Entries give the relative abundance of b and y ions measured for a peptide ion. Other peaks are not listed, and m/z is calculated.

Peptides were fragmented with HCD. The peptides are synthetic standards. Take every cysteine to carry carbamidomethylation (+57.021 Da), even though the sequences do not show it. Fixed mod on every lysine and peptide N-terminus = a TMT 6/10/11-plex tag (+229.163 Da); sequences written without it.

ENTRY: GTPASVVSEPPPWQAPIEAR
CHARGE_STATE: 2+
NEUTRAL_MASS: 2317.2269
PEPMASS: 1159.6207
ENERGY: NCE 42
175.119		35 y1
246.156		49 y2
287.192		68 b1
375.199		7 y3
388.239		100 b2
485.292		2 b3
488.283		2 y4
556.329		43 b4
582.812		8 y10²⁺
585.336		31 y5
643.361		82 b5
656.373		21 y6
742.430		46 b6
784.431		8 y7
841.498		26 b7
928.530		16 b8
970.510		4 y8
1016.529		6 y19²⁺
1057.573		11 b9
1067.563		16 y9
1164.616		18 y10
1261.669		65 y11
1390.711		2 y12
1477.743		4 y13
1576.812		3 y14
//

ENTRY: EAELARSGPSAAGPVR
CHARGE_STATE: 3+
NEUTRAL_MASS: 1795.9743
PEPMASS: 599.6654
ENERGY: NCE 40
175.119		74 y1
186.124		2 y3²⁺
274.187		1 y2
359.213		18 b1
371.240		5 y3
377.714		7 y8²⁺
428.262		17 y4
430.250		14 b2
450.261		16 b6²⁺
493.777		2 b7²⁺
499.299		34 y5
522.288		5 b8²⁺
527.791		4 y11²⁺
559.292		63 b3
563.310		3 y12²⁺
570.336		17 y6
570.814		1 b9²⁺
614.330		16 b10²⁺
619.852		23 y13²⁺
649.849		36 b11²⁺
657.368		23 y7
672.377		41 b4
684.373		6 y14²⁺
685.367		26 b12²⁺
713.878		100 b13²⁺
719.892		31 y15²⁺
743.414		21 b5
754.421		28 y8
762.404		11 b14²⁺
811.442		39 y9
811.939		19 b15²⁺
898.474		47 y10
1043.568		1 b8
1426.749		3 b13
1438.776		4 y15
//

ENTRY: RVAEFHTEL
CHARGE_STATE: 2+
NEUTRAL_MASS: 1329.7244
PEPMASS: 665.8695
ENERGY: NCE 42
132.102		4 y1
261.145		1 y2
343.213		66 b4²⁺
386.271		23 b1
416.748		31 b5²⁺
485.277		60 b6²⁺
485.340		3 b2
499.251		4 y4
535.801		4 b7²⁺
556.377		10 b3
600.322		15 b8²⁺
646.320		1 y5
685.419		100 b4
832.488		59 b5
969.547		4 b6
//

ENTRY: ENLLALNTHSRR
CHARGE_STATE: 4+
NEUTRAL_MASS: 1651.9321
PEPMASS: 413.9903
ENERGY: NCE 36
175.119		16 y1
278.159		2 y4²⁺
328.683		4 y5²⁺
331.220		10 y2
359.213		28 b1
385.704		9 y6²⁺
418.252		2 y3
442.246		16 y7²⁺
473.256		100 b2
477.765		56 y8²⁺
534.307		14 y9²⁺
555.311		2 y4
586.340		50 b3
656.359		2 y5
699.424		4 b4
770.402		2 y6
//

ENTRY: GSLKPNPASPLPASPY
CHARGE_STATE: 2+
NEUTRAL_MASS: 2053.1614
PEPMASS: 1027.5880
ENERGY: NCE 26
279.134		18 y2
366.166		7 y3
487.308		2 b3
534.256		37 y5
612.379		5 b8²⁺
655.895		12 b9²⁺
704.422		2 b10²⁺
744.393		14 y7
760.964		63 b11²⁺
809.490		3 b12²⁺
844.566		17 b4
845.009		32 b13²⁺
888.525		100 b14²⁺
937.051		2 b15²⁺
999.515		5 y10
1055.661		10 b6
1210.610		7 y12
1223.751		9 b8
1310.783		16 b9
1520.920		20 b11
1689.010		2 b13
1776.042		2 b14
//